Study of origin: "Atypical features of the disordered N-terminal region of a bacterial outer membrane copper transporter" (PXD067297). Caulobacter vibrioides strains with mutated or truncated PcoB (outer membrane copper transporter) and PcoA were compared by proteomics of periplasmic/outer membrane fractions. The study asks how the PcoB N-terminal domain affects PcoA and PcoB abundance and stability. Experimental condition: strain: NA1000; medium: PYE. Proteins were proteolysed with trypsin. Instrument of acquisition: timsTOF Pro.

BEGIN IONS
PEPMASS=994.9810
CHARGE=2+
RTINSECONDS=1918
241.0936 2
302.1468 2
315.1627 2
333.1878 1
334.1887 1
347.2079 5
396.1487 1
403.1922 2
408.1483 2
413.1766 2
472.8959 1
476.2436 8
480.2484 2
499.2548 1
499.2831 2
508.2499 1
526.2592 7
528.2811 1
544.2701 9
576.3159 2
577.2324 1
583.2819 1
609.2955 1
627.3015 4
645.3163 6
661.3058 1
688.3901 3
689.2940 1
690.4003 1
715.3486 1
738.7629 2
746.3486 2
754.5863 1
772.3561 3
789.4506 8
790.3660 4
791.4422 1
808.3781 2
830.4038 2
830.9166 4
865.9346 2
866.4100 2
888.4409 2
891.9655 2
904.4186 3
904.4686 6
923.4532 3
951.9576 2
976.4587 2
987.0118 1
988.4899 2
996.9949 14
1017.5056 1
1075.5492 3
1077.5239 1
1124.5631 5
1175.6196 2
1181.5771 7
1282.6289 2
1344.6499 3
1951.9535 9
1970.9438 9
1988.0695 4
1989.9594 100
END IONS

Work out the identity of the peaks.
b4-H2O = 241.0936 | y3 = 347.2079 | b6-H2O = 413.1766 | y4 = 476.2436 | b7-H2O = 526.2592 | b7 = 544.2701 | b8-H2O = 627.3015 | b8 = 645.3163 | y6 = 688.3901 | y7 = 789.4506 | b9-H2O = 790.3660 | b9 = 808.3781 | y15++ = 830.4038 | y16++ = 865.9346 | b11-H2O = 904.4186 | y8 = 904.4686 | y10 = 1124.5631 | y11 = 1181.5771 | y12 = 1344.6499

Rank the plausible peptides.
SGGGATITYGGYN[Deamidated]TLVETAR
Confidence: 99%
Runners-up: nothing close

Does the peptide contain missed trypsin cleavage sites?
Missed sites: 0.

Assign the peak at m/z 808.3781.
The peak at m/z 808.3781 is assigned to b9, which represents the first 9 residues (SGGGATITY), charge 1+.

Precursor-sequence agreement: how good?
From the calculated m/z, 994.9816, an error of -0.6 ppm follows.